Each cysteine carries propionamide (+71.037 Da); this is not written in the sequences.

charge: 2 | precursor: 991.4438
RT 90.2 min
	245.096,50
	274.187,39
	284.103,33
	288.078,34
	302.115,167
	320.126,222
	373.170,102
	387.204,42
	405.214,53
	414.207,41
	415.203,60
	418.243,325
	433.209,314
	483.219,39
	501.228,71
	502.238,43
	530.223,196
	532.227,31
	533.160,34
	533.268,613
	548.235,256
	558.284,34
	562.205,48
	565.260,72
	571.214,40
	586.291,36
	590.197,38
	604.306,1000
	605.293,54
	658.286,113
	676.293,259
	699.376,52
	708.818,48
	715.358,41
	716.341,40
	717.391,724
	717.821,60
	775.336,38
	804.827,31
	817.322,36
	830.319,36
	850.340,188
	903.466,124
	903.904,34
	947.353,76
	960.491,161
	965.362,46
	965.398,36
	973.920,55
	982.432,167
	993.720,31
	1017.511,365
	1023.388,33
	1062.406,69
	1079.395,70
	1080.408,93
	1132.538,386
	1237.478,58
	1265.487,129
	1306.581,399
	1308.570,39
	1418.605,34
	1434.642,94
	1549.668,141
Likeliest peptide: [+27.9949]-FSGLDQCDGGWLADGSVR [70%]; FS[+27.9949]GLDQCDGGWLADGSVR [15%]; another sequence or form [15%]
The peaks do not settle the modification site.
Precursor neutral mass: 1980.873 Da
What each peak is for the leading candidate:
| m/z | ion |
|---|---|
| 604.306 | y6 |
| 717.391 | y7 |
| 533.268 | y5 |
| 1306.581 | y12 |
| 1132.538 | y11 |
| 1017.511 | y10 |
| 418.243 | y4 |
| 433.209 | b4 |
| 676.293 | b6 |
| 548.235 | b5 |
| 320.126 | b3 |
| 530.223 | b5-H2O |
| 850.340 | b7 |
| 982.432 | parent-H2O^2 |
| 302.115 | b3-H2O |
| 960.491 | y9 |
| 1549.668 | y14 |
| 1265.487 | b11 |
| 903.466 | y8 |
| 658.286 | b6-H2O |
| 373.170 | int SGLD |
| 1434.642 | y13 |
| 947.353 | b8-H2O |
| 415.203 | b4-H2O |
| 717.821 | y13^2 |
| 405.214 | a4 |
| 699.376 | y7-H2O |
| 245.096 | b2-H2O |
| 708.818 | y13-H2O^2 |
| 965.362 | b8 |
| 274.187 | y2 |
| 775.336 | y14^2 |
| 586.291 | y6-H2O |
| 903.904 | y17^2 |

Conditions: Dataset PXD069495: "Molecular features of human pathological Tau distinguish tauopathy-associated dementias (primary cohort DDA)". The sample derives from Homo sapiens. Recorded for this sample: material: cerebral cortex; clinical group: Alzheimer disease; extract: sarkosyl-insoluble fraction. Cleaved with trypsin. Instrument used: timsTOF Pro.